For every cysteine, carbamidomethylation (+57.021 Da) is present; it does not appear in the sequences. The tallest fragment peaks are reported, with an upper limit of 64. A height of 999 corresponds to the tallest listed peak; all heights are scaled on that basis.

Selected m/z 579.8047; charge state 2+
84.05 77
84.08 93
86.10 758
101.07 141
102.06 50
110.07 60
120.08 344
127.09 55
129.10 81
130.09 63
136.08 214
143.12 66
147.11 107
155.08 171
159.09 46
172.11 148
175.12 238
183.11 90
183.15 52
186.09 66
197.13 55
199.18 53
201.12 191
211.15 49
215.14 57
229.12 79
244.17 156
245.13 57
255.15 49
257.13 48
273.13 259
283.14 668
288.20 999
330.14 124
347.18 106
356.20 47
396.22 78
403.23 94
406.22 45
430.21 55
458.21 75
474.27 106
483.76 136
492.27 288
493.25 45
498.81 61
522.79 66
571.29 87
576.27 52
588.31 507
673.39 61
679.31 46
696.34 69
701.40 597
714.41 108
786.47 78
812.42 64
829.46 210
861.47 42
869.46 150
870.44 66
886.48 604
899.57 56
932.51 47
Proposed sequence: (+27.99)-FPGQLNADLR
Confidence: good
Lower-ranked matches: none
PTMs: formylation on the N-terminus
Formula: C51H79N15O16
Theoretical neutral mass: 1157.5829 Da
Error: +10.3 ppm
Matched intensity: 72%
Bonds covered: 9 of 9
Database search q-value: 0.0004
Neutral mass: 1157.595 Da
Order not shown by the fragments: none
Fragment annotation:
- 84.05: Q-17 immonium
- 86.10: L/I immonium
- 101.07: Q immonium
- 120.08: F immonium
- 127.09: internal-PG-28
- 155.08: internal-PG
- 175.12: y1
- 186.09: internal-GQ
- 245.13: a2
- 273.13: b2
- 283.14: internal-PGQ
- 288.20: y2
- 330.14: b3
- 356.20: internal-QLN
- 396.22: internal-PGQL
- 403.23: y3
- 406.22: y7-18(2+)
- 430.21: a4
- 458.21: b4
- 474.27: y4
- 483.76: y9-17(2+)
- 492.27: y9(2+)
- 571.29: b5
- 588.31: y5
- 701.40: y6
- 829.46: y7
- 869.46: y8-17
- 886.48: y8

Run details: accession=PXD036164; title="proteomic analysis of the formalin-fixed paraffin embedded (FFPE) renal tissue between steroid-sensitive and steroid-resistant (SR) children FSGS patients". This one is from Homo sapiens. Conditions of this sample: material: kidney biopsy, formalin-fixed paraffin-embedded; clinical group: focal segmental glomerulosclerosis (children). For digestion, trypsin was used. The instrument was Q Exactive HF, and the fragmentation method was HCD.